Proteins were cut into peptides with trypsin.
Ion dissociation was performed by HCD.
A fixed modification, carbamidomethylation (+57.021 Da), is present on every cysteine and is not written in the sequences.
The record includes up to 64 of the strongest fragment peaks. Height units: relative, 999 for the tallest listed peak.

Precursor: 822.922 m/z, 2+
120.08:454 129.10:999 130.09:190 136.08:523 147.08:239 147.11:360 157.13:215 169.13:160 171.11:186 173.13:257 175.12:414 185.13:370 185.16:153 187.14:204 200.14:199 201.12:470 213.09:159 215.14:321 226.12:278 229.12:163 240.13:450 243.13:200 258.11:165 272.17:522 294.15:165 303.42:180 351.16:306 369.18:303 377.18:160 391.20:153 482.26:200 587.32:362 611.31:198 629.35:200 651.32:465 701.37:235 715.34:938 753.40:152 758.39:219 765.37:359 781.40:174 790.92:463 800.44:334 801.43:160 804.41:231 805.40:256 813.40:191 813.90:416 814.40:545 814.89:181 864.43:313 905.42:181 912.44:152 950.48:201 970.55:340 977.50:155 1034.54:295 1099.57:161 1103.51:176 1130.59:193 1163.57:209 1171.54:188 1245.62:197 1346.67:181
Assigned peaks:
129.10 → y1-H2O
814.40 → p-NH3(2+)
651.32 → y5
790.92 → p-CH4SO(2+)
240.13 → b2
587.32 → y5-CH4SO
147.11 → y1
765.37 → y6
800.44 → y7-CH4SO
864.43 → y7
351.16 → b3-H2O
369.18 → b3
1034.54 → y9
701.37 → y6-CH4SO
1163.57 → y10
482.26 → b4
611.31 → b5
130.09 → y1-NH3
781.40 → b7
294.15 → y2
377.18 → y3-CH4SO
977.50 → b9-NH3
Top hit: (pyro)-QKELEGIVNPIM(ox)M(ox)K (99%)
Chemical formula: C71H121N17O23S2
Share of listed intensity explained: 40%
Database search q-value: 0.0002
Neutral mass: 1643.829 Da
Order not fixed by the main ion series: Q1-K2, G6-I7, P10-M12